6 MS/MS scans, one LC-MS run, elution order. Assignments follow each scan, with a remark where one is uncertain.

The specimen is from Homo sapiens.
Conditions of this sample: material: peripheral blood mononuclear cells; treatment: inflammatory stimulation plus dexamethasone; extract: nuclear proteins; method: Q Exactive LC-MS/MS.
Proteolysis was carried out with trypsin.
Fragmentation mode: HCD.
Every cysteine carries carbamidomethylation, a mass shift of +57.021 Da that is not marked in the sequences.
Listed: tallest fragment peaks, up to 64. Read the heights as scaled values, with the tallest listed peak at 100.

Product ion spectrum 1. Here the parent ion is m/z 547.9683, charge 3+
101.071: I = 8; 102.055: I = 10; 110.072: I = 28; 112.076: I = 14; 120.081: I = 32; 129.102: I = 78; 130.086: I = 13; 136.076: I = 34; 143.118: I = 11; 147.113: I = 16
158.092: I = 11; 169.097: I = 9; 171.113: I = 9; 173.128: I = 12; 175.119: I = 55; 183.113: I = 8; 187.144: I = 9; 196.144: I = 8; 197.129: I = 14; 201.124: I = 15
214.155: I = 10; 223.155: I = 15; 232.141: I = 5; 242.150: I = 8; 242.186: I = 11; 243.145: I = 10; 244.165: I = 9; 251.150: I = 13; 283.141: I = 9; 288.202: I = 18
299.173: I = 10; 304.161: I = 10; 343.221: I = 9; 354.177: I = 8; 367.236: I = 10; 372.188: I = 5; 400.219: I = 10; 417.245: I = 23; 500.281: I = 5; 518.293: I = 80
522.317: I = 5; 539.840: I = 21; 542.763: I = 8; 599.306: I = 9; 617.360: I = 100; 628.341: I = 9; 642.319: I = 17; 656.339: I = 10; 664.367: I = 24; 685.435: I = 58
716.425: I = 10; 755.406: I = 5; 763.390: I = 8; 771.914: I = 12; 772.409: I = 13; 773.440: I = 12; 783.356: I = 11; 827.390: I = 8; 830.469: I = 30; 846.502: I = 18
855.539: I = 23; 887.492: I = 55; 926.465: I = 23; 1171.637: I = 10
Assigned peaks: 175.119 (y1), 304.161 (y2), 417.245 (y3), 518.293 (y4), 617.360 (y5), 716.425 (y6), 830.469 (y8), 887.492 (y9), 1171.637 (y12), 771.914 (y16^2), 400.219 (b4), 642.319 (b7), 755.406 (b8), 926.465 (b11), 158.092 (y1-17), 500.281 (y4-18), 143.118 (int LG-28), 171.113 (int LG), 173.128 (int VT-28), 183.113 (int VT-18), 201.124 (int VT), 372.188 (int N[Deamidated]GKA), 102.055 (immonium E), 772.409 (y16^2 isotope)
Call: VN[Deamidated]GKAGNLGGGVVTIER (0.98)
Mass error: -0.9 ppm | Share of listed intensity explained: 46% | Observed mass: 1640.883 Da

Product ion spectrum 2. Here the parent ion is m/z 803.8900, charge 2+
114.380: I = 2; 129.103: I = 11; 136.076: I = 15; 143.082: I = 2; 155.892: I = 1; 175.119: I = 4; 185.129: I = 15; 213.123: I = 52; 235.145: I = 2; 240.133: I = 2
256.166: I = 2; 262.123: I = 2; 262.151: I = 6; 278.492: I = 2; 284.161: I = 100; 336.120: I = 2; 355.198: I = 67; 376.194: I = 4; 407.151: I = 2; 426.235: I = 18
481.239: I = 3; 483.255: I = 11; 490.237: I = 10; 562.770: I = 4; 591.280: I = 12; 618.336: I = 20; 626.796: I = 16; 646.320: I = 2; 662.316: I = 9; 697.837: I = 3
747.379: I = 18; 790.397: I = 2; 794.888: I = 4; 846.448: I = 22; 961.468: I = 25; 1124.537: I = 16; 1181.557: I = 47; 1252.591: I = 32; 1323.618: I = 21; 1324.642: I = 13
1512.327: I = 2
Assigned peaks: 175.119 (y1), 262.151 (y2), 376.194 (y3), 490.237 (y4), 618.336 (y5), 747.379 (y6), 846.448 (y7), 961.468 (y8), 481.239 (y8^2), 1124.537 (y9), 562.770 (y9^2), 1181.557 (y10), 591.280 (y10^2), 1252.591 (y11), 626.796 (y11^2), 355.198 (b4), 426.235 (b5), 483.255 (b6), 646.320 (b7), 794.888 (prec-18^2), 185.129 (int LA), 336.120 (int GYD), 136.076 (immonium Y)
Call: [Acetyl]-ALAGAGYDVEKNNSR (0.75) or none of these (0.25)
Observed mass: 1605.765 Da

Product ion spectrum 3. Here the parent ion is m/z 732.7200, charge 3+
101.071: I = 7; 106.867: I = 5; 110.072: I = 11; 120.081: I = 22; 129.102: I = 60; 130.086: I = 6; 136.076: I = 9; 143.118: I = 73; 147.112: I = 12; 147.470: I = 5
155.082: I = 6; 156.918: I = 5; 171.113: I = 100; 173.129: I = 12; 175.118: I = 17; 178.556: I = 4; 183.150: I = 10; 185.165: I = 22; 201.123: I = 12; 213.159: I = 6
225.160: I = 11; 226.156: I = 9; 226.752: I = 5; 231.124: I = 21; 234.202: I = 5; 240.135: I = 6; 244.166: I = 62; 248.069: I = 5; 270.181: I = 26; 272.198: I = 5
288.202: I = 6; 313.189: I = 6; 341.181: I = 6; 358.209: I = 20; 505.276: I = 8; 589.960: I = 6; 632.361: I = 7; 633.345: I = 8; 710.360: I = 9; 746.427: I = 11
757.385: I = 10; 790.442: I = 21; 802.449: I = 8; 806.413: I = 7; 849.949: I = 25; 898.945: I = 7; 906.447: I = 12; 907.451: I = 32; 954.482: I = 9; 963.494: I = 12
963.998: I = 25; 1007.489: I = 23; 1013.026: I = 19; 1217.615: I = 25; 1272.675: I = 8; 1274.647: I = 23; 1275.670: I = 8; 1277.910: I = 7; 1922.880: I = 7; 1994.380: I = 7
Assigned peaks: 147.112 (y1), 244.166 (y2), 358.209 (y3), 505.276 (y4), 633.345 (y5), 746.427 (y6), 906.447 (y7), 1007.489 (y8), 1217.615 (y10), 1274.647 (y11), 963.494 (y17^2), 1013.026 (y18^2), 171.113 (b2), 270.181 (b3), 129.102 (y1-18), 130.086 (y1-17), 226.156 (y2-18), 341.181 (y3-17), 954.482 (y17-18^2), 802.449 (b8-18), 1272.675 (b13-17), 143.118 (a2), 155.082 (int GP), 185.165 (int VL-28), 213.159 (int VL), 101.071 (immonium Q), 110.072 (immonium H), 120.081 (immonium F), 907.451 (y7 isotope), 963.998 (y17^2 isotope)
Call: VAVLDGKHTGPITCLQFNPK as its M+1 isotope (0.90)
Share of listed intensity explained: 71% | Observed mass: 2195.138 Da (M+1 peak)

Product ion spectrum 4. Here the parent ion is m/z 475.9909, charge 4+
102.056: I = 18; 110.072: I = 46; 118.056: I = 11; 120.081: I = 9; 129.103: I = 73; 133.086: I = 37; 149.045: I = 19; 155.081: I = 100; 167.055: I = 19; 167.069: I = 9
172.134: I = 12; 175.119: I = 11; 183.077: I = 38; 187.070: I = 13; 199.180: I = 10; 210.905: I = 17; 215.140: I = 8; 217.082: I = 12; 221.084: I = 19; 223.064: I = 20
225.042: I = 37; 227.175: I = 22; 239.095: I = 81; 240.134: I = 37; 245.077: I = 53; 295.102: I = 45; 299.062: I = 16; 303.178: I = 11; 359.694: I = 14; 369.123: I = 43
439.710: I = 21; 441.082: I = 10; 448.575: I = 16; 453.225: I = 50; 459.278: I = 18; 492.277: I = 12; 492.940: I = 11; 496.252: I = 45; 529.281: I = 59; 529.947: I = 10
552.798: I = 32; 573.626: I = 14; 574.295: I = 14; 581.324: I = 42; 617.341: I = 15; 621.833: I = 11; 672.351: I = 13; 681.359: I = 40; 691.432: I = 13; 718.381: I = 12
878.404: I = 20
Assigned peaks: 175.119 (y1), 453.225 (y3), 581.324 (y4), 718.381 (y5), 359.694 (y5^2), 240.134 (y5^3), 878.404 (y6), 439.710 (y6^2), 496.252 (y7^2), 552.798 (y8^2), 681.359 (y10^2), 492.277 (y11^3), 573.626 (y13^3), 183.077 (b2), 672.351 (y10-18^2), 155.081 (a2), 187.070 (int AD), 199.180 (int IL-28), 217.082 (int DE-28), 227.175 (int IL), 245.077 (int DE), 102.056 (immonium E), 110.072 (immonium H), 120.081 (immonium F)
Call: [Gln->pyro-Glu]-QADEIEKILCHKFMR (0.99)
Mass error: +0.5 ppm | Share of listed intensity explained: 51% | Observed mass: 1899.934 Da

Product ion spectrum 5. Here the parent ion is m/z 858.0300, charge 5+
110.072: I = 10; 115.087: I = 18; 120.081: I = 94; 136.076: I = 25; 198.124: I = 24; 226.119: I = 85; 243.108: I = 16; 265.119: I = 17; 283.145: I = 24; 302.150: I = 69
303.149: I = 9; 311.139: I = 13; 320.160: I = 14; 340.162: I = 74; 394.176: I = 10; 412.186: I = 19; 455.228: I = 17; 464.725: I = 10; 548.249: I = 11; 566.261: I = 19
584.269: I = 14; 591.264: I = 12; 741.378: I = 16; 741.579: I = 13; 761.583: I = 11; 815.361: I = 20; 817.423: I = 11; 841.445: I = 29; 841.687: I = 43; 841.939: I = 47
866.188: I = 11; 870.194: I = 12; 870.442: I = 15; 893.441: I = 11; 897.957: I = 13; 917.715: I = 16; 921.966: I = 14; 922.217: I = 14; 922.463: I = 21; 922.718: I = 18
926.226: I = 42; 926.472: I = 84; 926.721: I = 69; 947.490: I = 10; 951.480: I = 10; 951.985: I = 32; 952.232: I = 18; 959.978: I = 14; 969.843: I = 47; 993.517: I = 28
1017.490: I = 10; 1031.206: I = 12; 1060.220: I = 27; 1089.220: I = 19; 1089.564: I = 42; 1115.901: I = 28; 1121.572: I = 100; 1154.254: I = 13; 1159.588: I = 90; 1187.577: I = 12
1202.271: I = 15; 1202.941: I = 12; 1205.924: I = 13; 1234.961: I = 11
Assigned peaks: 591.264 (y4), 815.361 (y6), 464.725 (y7^2), 817.423 (y13^2), 959.978 (y15^2), 1017.490 (y16^2), 969.843 (y24^3), 993.517 (y25^3), 1031.206 (y26^3), 1060.220 (y27^3), 1089.220 (y28^3), 1121.572 (y29^3), 1234.961 (y32^3), 320.160 (b3), 584.269 (b5), 951.480 (y15-17^2), 302.150 (b3-18), 566.261 (b5-18), 394.176 (int TFY-18), 412.186 (int TFY), 110.072 (immonium H), 120.081 (immonium F), 136.076 (immonium Y), 1089.564 (y28^3 isotope)
Call: ATFYTPQN[Deamidated]PSSLAPAPLRPLEDREQLYSTILSHQCQR (0.45) or ATFYTPQ[Deamidated]NPSSLAPAPLRPLEDREQLYSTILSHQCQR (0.20) or ATFYTPQNPSSLAPAPLRPLEDREQLYSTILSHQCQR as its M+1 isotope (0.15) or ATFYTPQNPSSLAPAPLRPLEDREQ[Deamidated]LYSTILSHQCQR (0.10)
Observed mass: 4285.114 Da

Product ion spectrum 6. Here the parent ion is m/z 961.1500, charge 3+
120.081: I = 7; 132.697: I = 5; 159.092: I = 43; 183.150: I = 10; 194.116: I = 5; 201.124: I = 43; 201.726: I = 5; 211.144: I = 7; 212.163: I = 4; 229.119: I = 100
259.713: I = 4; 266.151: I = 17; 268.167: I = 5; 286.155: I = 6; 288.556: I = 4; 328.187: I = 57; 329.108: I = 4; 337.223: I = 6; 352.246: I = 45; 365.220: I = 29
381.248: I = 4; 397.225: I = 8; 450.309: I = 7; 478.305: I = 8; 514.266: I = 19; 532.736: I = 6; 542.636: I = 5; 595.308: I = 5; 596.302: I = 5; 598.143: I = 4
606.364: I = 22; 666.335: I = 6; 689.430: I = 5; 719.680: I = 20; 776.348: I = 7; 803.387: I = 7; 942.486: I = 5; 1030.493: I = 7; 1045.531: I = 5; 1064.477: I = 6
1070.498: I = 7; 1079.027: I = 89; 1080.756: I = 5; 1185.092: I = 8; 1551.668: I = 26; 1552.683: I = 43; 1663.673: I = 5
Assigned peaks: 595.308 (y4), 666.335 (y5), 803.387 (y6), 1064.477 (y8), 532.736 (y8^2), 1551.668 (y12), 776.348 (y12^2), 1030.493 (y17^2), 1079.027 (y18^2), 229.119 (b2), 328.187 (b3), 514.266 (b4), 1070.498 (y18-17^2), 201.124 (a2), 183.150 (int PL-28), 211.144 (int PL), 266.151 (int PPA), 268.167 (int PAV), 286.155 (int VW), 365.220 (int PPAV), 381.248 (int PAVL), 397.225 (int WPL), 478.305 (int PPAVL), 606.364 (int PPAVLQ), 120.081 (immonium F), 159.092 (immonium W), 1552.683 (y12 isotope)
Call: DLVWPLPPAVLQPFQDTCHALFCR as its M+1 isotope (0.90)
Share of listed intensity explained: 79% | Observed mass: 2880.428 Da (M+1 peak)